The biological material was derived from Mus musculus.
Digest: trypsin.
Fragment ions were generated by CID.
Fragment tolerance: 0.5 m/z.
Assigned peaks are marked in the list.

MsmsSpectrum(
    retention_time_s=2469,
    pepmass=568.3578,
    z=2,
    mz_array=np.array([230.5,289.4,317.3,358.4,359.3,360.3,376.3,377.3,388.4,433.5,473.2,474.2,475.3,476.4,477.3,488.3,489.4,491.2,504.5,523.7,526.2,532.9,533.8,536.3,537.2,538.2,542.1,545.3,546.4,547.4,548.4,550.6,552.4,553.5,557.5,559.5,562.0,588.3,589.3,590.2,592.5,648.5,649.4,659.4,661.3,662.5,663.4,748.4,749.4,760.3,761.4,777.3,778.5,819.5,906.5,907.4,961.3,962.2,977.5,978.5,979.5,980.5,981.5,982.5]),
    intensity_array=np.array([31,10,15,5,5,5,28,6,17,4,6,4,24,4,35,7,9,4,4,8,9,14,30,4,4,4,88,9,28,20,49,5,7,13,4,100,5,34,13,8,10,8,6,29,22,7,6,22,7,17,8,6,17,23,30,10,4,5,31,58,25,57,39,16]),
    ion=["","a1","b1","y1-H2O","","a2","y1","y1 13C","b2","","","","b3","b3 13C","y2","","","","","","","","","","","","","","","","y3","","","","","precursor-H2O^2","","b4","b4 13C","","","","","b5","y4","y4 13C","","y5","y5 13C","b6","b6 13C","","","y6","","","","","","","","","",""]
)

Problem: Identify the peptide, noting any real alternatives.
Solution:
1. [+229.1629]-SASLATK[+229.1629] | 99%

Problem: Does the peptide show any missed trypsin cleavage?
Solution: No missed sites.

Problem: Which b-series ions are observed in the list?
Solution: b1, b2, b3, b4, b5 and b6.